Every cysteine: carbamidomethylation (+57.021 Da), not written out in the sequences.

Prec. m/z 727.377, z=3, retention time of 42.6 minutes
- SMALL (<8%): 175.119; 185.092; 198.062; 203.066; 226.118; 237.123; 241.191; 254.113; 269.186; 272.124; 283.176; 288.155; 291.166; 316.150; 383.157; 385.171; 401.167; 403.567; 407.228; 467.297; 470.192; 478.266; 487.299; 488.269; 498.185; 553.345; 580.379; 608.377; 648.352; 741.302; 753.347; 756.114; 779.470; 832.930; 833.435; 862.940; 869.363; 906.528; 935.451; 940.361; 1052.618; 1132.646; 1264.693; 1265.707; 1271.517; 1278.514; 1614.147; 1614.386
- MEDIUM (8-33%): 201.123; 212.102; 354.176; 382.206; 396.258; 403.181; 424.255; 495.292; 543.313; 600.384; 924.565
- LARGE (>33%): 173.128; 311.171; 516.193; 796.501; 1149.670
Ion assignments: y11 1149.670 | y7 796.501 | a2 173.128 | internal-PSSED 516.193 | b2 201.123 | y8 924.565 | b4 403.181 | y5 600.384 | internal-PGAQ 354.176 | b4-H2O 385.171 | y12 isotope 1265.707 | y12 1264.693 | y4 487.299 | y10 1052.618 | internal-PS 185.092 | internal-SD 203.066 | b3 288.155 | internal-PSSE 401.167 | y11-NH3 1132.646 | internal-ISD 316.150 | y7-NH3 779.470 | internal-QP 226.118 | y16^2 832.930 | internal-PSS 272.124 | internal-PSS-H2O 254.113 | internal-PVISR 553.345
Proposed sequence: SISDIPSSEDPGAQPVISRPK
Probability: 0.99
Could also be: none found
Formula: C93H154N26O34 | Calculated monoisotopic mass: 2179.1121 Da | Intensity explained: 59% | Backbone bonds with an ion: 11 of 20 | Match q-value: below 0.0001 | Residues whose order the peaks leave open: S1-I2, P6-E9, G12-A13, P15-V16, S18-K21

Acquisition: Sample from Schistosoma mansoni. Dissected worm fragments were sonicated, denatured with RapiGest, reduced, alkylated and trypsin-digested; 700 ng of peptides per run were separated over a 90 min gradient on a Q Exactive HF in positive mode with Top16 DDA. Sample details: material: esophageal fragment of adult worm; time: adult, 45 days after mouse infection. Peptides were produced with trypsin as the protease. The mass spectrometer was Q Exactive HF.